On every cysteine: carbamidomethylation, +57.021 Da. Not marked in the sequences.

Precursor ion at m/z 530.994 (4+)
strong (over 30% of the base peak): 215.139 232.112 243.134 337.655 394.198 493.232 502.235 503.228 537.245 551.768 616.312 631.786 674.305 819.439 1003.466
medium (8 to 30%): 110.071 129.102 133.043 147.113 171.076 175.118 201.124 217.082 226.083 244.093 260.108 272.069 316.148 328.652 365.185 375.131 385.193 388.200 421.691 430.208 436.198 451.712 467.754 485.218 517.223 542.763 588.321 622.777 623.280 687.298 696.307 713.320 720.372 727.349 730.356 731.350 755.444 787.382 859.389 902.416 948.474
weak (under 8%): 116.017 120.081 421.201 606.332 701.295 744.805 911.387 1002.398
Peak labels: 175.118 = y1 +R, 436.198 = y3 +CT, 537.245 = y4 +T, 674.305 = y5 +H, 337.655 = y5 2+, 787.382 = y6 +L, 394.198 = y6 2+, 902.416 = y7 +D, 451.712 = y7 2+, 1003.466 = y8 +T, 502.235 = y8 2+, 551.768 = y9 2+ +V, 631.786 = y10 2+ +C, 696.307 = y11 2+ +E, 388.200 = b3 +KCV, 503.228 = b4 +D, 616.312 = b5 +I, 730.356 = b6 +N, 859.389 = b7 +E, 430.208 = b7 2+, 328.652 = y5-H2O 2+, 385.193 = y6-H2O 2+, 493.232 = y8-H2O 2+, 542.763 = y9-H2O 2+, 622.777 = y10-H2O 2+, 687.298 = y11-H2O 2+, 485.218 = b4-H2O, 421.201 = b7-H2O 2+, 421.691 = b7-NH3 2+, 1002.398 = b8-NH3, 588.321 = a5, 201.124 = internal-VT, 217.082 = internal-TD, 226.083 = internal-NE-H2O, 232.112 = internal-CV-CO, 244.093 = internal-NE, 260.108 = internal-CV, 316.148 = internal-VTD, 375.131 = internal-CVD, 110.071 = imm(H), 133.043 = imm(C(cam))
Proposed peptide: KCVDINECVTDLHTCTR
P(correct): 99%
Elemental formula: C84H141N27O31S3 | Cleavages seen: 13 of 16 | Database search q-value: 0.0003 | Neutral mass: 2119.947 Da | Residues whose order the peaks leave open: K1-V3, C15-T16

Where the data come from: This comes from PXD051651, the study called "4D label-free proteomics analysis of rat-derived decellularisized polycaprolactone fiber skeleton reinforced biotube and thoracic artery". Species of origin: Rattus norvegicus. Recorded for this sample: material: decellularized polycaprolactone fiber reinforced biotube. The enzyme used for digestion was trypsin. How were the spectra acquired? On Orbitrap Fusion, using HCD.